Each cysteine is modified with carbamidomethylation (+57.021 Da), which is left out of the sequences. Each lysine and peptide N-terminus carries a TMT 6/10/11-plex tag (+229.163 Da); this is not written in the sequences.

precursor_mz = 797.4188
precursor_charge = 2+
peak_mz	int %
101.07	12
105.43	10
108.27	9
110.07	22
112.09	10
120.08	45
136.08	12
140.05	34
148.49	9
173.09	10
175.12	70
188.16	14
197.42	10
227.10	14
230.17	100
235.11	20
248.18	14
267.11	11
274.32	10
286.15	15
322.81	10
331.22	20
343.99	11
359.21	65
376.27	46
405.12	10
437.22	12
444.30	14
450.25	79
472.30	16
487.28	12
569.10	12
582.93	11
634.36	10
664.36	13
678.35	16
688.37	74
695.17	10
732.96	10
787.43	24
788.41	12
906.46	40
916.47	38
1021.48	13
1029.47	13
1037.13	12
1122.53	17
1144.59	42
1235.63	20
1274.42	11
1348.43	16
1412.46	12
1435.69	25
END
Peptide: EITDVELDFQR
Confidence in the match: almost certain
Next best: none in contention
PTMs: only the fixed ones; Chemical formula: C67[13C]4H113N16[15N]O24; Monoisotopic mass: 1592.8249 Da; Backbone bonds with an ion: 8 of 10; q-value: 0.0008; Protein: Uncharacterized protein (NEMVEDRAFT_v1g240339, A7RS77)
Fragment assignments: immonium Q at 101.07, immonium R-NH3 at 112.09, immonium F at 120.08, y1 at 175.12, intact tag at 230.17, y2-NH3 at 286.15, a1 at 331.22, b1 at 359.21, a2 at 444.30, y3 at 450.25, b2 at 472.30, y5 at 678.35, b4 at 688.37, b5 at 787.43, prec-H2O^2+ at 788.41, y7 at 906.46, b6 at 916.47, y8 at 1021.48, y9 at 1122.53, b8 at 1144.59, y10 at 1235.63

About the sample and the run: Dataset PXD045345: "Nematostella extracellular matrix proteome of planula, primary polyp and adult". The sample originates from Nematostella vectensis. Recorded for this sample: material: decellularized mesoglea (extracellular matrix). Cleavage enzyme: trypsin. The spectra were recorded on Q Exactive.